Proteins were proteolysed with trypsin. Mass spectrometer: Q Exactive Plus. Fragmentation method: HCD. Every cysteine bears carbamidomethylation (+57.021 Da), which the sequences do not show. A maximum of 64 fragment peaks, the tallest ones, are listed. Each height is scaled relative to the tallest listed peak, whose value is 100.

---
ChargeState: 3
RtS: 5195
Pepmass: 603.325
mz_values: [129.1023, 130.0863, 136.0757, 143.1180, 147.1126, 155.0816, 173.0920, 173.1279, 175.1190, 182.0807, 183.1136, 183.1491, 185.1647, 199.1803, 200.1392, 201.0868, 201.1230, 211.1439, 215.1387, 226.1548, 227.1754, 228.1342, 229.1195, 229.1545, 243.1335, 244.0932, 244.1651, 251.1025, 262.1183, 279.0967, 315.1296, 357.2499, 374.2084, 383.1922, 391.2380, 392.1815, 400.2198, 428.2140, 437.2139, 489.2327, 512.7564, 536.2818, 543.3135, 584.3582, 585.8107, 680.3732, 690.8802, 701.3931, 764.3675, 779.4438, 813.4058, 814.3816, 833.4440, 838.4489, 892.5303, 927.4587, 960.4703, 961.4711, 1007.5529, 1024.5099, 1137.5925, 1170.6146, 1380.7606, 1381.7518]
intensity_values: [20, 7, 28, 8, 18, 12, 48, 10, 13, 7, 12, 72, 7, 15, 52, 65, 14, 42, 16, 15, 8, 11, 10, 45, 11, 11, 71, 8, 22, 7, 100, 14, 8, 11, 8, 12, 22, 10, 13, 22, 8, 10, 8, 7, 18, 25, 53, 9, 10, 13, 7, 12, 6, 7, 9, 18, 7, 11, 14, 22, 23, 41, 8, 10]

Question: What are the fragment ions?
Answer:
315.1296  b3
183.1491  internal IP-CO
244.1651  y2
201.0868  b2
690.8802  y12 2+
200.1392  internal NI-CO
173.0920  a2
211.1439  internal IP
1170.6146  y10
136.0757  immonium Y
680.3732  y6
400.2198  a4
489.2327  internal PIYD
129.1023  y1-H2O
147.1126  y1
585.8107  y10 2+
226.1548  y2-H2O
201.1230  internal DL-CO
357.2499  y3
1007.5529  y9
437.2139  internal HADI
779.4438  y7
392.1815  internal IYD
228.1342  internal NI
244.0932  internal EN
428.2140  b4
229.1195  internal DL
892.5303  y8
374.2084  internal PIY
543.3135  y5
251.1025  internal YD-CO
1380.7606  y12
130.0863  y1-NH3
279.0967  internal YD

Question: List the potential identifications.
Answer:
1. AENIPIYDLVHADIPK 99%

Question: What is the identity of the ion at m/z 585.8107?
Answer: The peak at m/z 585.8107 belongs to y10 2+, i.e. the last 10 residues (YDLVHADIPK), charge 2+.

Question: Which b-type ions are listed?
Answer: b2, b3 and b4.

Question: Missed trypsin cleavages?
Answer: No site was missed.